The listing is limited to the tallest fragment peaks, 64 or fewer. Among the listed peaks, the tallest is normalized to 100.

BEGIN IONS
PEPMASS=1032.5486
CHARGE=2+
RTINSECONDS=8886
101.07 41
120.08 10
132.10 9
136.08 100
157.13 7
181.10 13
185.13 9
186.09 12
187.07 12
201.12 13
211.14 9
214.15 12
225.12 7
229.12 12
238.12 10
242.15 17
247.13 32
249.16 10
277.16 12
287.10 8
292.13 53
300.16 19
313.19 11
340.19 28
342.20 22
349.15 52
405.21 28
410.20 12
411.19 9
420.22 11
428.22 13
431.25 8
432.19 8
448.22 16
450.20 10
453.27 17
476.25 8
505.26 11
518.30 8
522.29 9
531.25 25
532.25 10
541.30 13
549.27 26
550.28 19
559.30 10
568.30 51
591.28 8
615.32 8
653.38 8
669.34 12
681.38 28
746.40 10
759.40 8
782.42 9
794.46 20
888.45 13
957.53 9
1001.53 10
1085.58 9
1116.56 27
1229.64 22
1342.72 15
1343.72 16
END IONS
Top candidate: YGQVTPLEIDILYQLADL (very strong)
PTMs: none | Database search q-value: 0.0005 | From protein: Electrogenic aspartate/glutamate antiporter SLC25A12, mitochondrial (Slc25a12, Q8BH59) | Residues the ladder does not order: Y1-Q3, P6-L7, L15-A16
Fragment annotation:
- 101.07: Imm-Q
- 132.10: y1
- 136.08: Imm-Y
- 229.12: y2-H2O
- 247.13: y2
- 300.16: y3-H2O
- 313.19: internal-QLA
- 340.19: internal-PLE
- 342.20: internal-IDI
- 349.15: b3
- 405.21: internal-LYQ
- 420.22: a4
- 428.22: internal-QLAD
- 431.25: y4
- 448.22: b4
- 476.25: internal-YQLA
- 505.26: internal-DILY
- 518.30: internal-ILYQ
- 531.25: b5-H2O
- 532.25: b5-NH3
- 541.30: y5-H2O
- 549.27: b5
- 559.30: y5
- 568.30: internal-PLEID
- 681.38: internal-PLEIDI
- 759.40: b7
- 888.45: b8
- 1001.53: b9
- 1116.56: b10
- 1229.64: b11
- 1342.72: b12
- 1343.72: b12 13C

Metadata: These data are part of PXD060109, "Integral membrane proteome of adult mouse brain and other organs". Species sampled: Mus musculus. Conditions of this sample: genotype: wild type; material: heart; extract: integral membrane fraction (carbonate-extracted); time: adult. Enzyme: trypsin.